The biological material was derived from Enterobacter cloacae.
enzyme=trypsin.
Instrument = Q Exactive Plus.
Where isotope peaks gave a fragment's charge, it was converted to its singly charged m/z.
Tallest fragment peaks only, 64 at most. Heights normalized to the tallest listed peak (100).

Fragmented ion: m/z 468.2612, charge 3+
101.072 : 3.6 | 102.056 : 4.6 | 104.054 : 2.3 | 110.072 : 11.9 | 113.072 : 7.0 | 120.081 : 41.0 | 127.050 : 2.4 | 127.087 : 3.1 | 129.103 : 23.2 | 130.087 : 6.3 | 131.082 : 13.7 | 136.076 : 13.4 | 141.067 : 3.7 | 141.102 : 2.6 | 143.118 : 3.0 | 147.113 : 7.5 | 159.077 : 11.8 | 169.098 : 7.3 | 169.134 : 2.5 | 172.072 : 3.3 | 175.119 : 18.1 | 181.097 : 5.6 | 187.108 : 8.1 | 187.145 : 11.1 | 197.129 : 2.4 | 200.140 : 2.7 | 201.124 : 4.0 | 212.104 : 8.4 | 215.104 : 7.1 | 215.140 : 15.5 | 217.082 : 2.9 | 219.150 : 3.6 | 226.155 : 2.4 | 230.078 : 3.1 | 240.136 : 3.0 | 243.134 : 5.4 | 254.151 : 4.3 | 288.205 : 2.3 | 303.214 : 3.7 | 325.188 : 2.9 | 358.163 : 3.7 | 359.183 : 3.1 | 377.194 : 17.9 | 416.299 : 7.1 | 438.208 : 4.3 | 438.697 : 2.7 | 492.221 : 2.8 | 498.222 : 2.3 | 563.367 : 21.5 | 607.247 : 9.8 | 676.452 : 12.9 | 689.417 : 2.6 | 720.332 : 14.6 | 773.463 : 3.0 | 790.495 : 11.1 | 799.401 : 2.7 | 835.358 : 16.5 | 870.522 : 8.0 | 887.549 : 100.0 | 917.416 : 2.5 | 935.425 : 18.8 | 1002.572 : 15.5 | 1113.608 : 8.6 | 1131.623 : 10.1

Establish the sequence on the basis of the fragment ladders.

The precursor's neutral mass is 1401.762 Da, given m/z 468.2612 and charge 3+.

From a start of water plus a proton (19.018), the y ions read from the C-terminal end:
y1 175.119: +156.101 = R
y2 303.214: +128.095 = K
y3 416.299: +113.085 = L/I
y4 563.367: +147.068 = F
y5 676.452: +113.085 = L/I
y6 790.495: +114.043 = N
y7 887.549: +97.054 = P
y8 1002.572: +115.023 = D
y9 1131.623: +129.051 = E
Final y -> MH+: 271.15 = possibly D + R

So far the sequence reads <271.15>EDPNLFLKR, with masses in place of the unread parts. Leu and Ile weigh the same, so both are written L.

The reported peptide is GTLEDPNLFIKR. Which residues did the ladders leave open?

271.15 Da is GTL, whose residues add up to 271.153.
Calculated mass 1401.762 Da; observed 1401.762 Da.

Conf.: confident
Labelled peaks: 887.549 y7; 120.081 imm(F); 563.367 y4; 175.119 y1; 215.140 int(TL); 1002.572 y8; 131.082 a2; 676.452 y5; 159.077 b2; 187.145 int(TL-28); 790.495 y6; 1131.623 y9; 1113.608 y9-18; 212.104 int(PN); 870.522 y7-17; 416.299 y3; 243.134 int(LE); 102.056 imm(E); 254.151 b3-18; 141.067 b2-18; 358.163 int(LED); 303.214 y2; 773.463 y6-17; 325.188 int(PNL); 200.140 y3-17^2+; 197.129 int(TL-18); 498.222 b5-18